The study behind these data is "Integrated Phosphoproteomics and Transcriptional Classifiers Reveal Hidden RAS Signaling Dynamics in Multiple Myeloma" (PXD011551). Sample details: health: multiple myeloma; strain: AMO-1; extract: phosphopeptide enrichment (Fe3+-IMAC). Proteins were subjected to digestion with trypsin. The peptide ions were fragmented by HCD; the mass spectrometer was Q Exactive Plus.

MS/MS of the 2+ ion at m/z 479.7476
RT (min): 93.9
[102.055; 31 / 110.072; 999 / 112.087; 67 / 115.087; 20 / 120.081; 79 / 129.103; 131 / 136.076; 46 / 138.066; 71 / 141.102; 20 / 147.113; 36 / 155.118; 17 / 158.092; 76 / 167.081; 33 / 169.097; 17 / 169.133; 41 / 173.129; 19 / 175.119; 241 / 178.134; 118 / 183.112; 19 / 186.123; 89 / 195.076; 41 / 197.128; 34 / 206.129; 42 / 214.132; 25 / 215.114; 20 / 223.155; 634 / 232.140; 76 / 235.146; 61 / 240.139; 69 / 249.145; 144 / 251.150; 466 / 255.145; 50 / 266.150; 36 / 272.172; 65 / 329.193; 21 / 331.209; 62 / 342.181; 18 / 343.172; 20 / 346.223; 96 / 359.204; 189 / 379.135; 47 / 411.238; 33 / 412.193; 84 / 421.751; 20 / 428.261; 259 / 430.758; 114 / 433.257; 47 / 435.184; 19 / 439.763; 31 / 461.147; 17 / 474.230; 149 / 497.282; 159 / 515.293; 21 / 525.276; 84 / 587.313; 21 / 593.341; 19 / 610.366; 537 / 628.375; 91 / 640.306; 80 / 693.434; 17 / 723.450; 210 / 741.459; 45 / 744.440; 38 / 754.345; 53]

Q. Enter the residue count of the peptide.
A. Peptide length = 8 residues.

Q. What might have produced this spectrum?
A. {"HLLS(+79.97)PVGR": "99%"}

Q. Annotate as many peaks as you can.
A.
110.072  H immonium
112.087  R-NH3 immonium
158.092  y1-NH3
169.133  PV-CO internal
175.119  y1
197.128  PV internal
215.114  y2-NH3
223.155  a2
232.140  y2
249.145  y5-H3PO4 2+
251.150  b2
331.209  y3
346.223  b3-H2O
411.238  y4-NH3
428.261  y4
430.758  precursor-H3PO4 2+
433.257  b4-H3PO4
497.282  y5-H3PO4
610.366  y6-H3PO4
723.450  y7-H3PO4

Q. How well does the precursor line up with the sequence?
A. The error is +1.0 ppm, given a calculated m/z of 479.7471.

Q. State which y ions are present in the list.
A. y1, y2, y3 and y4.

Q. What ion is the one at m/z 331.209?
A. m/z 331.209 is labelled y3, which refers to the last 3 residues (VGR), charge 1+.